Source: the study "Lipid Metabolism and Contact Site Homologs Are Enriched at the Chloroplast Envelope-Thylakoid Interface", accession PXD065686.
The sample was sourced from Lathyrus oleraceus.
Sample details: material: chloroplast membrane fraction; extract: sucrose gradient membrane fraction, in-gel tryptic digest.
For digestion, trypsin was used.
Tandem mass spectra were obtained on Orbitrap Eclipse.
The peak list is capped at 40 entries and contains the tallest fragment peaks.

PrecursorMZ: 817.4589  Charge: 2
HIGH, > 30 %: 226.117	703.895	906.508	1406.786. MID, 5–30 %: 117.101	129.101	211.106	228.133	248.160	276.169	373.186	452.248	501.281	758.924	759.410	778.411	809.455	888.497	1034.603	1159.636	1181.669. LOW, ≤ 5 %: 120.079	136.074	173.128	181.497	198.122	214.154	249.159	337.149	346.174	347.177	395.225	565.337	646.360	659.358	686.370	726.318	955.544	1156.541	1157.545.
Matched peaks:
- 248.16: y2 +TK
- 395.23: y3 +F
- 452.25: y4 +G
- 565.34: y5 +L
- 809.46: y7 +PF
- 906.51: y8 +P
- 1034.60: y9 +K
- 1181.67: y10 +F
- 1406.79: y12 +PQ
- 703.90: y12++
- 228.13: b2 +VQ
- 129.10: y1-H2O
- 888.50: y8-H2O
- 646.36: y11-H2O++
- 758.92: y13-H2O++
- 759.41: y13-NH3++
- 211.11: b2-NH3
- 198.12: internal-QP-CO
- 226.12: internal-QP
- 276.17: internal-FK
- 373.19: internal-PQF
- 501.28: internal-PQFK
- 659.36: internal-PPFLGF
- 120.08: imm. F
Sequences that fit: {"VQPQFKPPFLGFTK": "very strong, 99%"}
Chemical formula: C81H120N18O18 | Mass error: +0.3 ppm | Share of listed intensity explained: 85% | Neutral mass: 1632.903 Da